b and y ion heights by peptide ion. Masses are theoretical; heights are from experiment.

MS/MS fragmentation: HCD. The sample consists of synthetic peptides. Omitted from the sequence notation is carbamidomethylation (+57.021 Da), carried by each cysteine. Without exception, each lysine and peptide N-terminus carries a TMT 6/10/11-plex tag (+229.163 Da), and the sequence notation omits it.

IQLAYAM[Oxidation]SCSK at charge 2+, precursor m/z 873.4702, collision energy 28
343.254 100 b1
376.276 34 y1
463.308 23 y2
471.313 73 b2
546.257 1 y7^2+
584.397 67 b3
623.338 20 y3
655.434 70 b4
702.347 3 y10^2+
710.370 30 y4
818.497 48 b5
857.406 16 y5
889.534 31 b6
928.443 21 y6
1036.570 5 b7
1091.506 20 y7
1123.602 2 b8
1162.543 17 y8
1275.627 8 y9
1283.633 2 b9
1370.665 2 b10
1403.686 12 y10

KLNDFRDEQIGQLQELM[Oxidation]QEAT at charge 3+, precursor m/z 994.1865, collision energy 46
120.066 42 y1
191.103 16 y2
294.218 11 b1^2+
350.760 5 b2^2+
407.781 15 b3^2+
465.295 91 b4^2+
538.829 9 b5^2+
587.428 59 b1
616.879 12 b6^2+
674.393 47 b7^2+
700.512 10 b2
738.914 45 b8^2+
802.943 41 b9^2+
814.555 13 b3
859.486 16 b10^2+
887.996 44 b11^2+
929.582 100 b4
952.026 64 b12^2+
1008.568 12 b13^2+
1072.597 11 b14^2+
1076.651 4 b5
1137.118 5 b15^2+
1193.660 4 b16^2+

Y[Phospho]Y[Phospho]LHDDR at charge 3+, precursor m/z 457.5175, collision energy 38
175.119 93 y1
271.620 57 y4^2+
290.146 100 y2
405.173 83 y3
473.200 58 b1
483.690 9 b4^2+
541.203 20 b5^2+
542.232 43 y4
598.717 10 b6^2+
655.316 8 y5
716.230 56 b2
829.314 22 b3
898.345 3 y6